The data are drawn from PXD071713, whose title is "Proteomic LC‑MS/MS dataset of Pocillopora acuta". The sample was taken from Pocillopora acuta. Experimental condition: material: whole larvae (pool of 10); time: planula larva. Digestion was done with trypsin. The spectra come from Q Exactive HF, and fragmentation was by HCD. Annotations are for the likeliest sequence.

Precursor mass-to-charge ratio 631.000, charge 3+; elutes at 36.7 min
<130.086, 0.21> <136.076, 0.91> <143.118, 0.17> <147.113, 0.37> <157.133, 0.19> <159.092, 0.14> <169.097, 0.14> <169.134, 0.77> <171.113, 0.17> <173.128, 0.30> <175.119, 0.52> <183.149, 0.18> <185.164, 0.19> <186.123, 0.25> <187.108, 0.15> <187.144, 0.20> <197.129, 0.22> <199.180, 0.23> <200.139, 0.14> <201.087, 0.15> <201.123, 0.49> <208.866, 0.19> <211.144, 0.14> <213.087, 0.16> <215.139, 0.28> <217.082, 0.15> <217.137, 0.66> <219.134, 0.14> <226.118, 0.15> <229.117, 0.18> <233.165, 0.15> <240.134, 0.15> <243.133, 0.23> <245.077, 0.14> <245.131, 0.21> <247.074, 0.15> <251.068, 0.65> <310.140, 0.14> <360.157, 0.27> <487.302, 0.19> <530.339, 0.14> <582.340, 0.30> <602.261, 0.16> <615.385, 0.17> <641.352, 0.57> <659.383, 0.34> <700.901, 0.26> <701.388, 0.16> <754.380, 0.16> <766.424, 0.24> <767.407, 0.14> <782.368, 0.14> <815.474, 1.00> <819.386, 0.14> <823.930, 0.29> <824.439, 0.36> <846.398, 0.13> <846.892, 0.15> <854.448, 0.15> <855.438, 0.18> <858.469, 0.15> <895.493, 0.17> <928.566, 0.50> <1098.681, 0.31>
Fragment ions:
ion	m/z
y1	175.119
y4	530.339
y5	659.383
y7	815.474
y8	928.566
y10	1098.681
y14^2	700.901
y15^2	766.424
y16^2	823.930
b2	245.131
b3	360.157
a2	217.137
y16^2 13C	824.439
What it could be: {"IMDMGSGTGLLGVELNKR": 0.99}
Calculated monoisotopic mass: 1889.9703 Da
Explained intensity: 30%
Backbone bonds with an ion: 9 of 17
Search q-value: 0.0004
Order not shown by the fragments: I1-M2, G5-T8, G9-L10, G12-V13, L15-K17